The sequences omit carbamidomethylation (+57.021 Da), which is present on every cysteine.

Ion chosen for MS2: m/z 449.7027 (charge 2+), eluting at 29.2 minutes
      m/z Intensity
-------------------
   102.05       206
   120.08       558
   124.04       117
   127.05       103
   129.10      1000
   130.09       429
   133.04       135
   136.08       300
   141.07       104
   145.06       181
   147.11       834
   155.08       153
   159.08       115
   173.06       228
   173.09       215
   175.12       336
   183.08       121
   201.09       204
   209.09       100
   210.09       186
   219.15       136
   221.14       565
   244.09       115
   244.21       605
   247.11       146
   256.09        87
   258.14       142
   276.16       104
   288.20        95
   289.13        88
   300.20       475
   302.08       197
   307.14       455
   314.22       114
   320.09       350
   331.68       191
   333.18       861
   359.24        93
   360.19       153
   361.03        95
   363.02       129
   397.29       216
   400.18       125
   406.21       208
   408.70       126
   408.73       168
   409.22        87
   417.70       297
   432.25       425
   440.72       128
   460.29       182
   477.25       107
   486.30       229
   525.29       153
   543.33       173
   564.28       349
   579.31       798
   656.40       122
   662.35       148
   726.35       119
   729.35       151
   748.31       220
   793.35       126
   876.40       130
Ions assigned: y1 +K at 147.11, y2 +E at 276.16, y3 +G at 333.18, y4 +V at 432.25, y5 +F at 579.31, y6 +M[Oxidation] at 726.35, b2 +DG at 173.06, b3 +M[Oxidation] at 320.09, y1-H2O at 129.10, y1-NH3 at 130.09, y2-H2O at 258.14, y6-CH4SO at 662.35, b3-CH4SO at 256.09, b3-H2O at 302.08, a2 at 145.06, parent-CH4SO++ at 417.70, imm(E) at 102.05, imm(F) at 120.08
Peptide: DGM[Oxidation]FVGEK
Est. probability: 0.99
Not ruled out: nothing close
Molecular formula: C38H59N9O14S | Theoretical neutral mass: 897.3902 Da | Error: +0.7 ppm | Intensity explained: 45% | Bonds covered: 6 of 7 | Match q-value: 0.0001 | Protein match: dihydropyrimidinase (EHI_024420, C4M0I4) | Protein positions: 435-442 | Species: Entamoeba histolytica | Residues whose order the peaks leave open: D1-G2

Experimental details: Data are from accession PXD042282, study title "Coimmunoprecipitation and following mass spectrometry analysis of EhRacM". Sample species: Entamoeba histolytica HM-1:IMSS. The protease here was trypsin. The mass spectrometer used for acquisition was Orbitrap Fusion Lumos.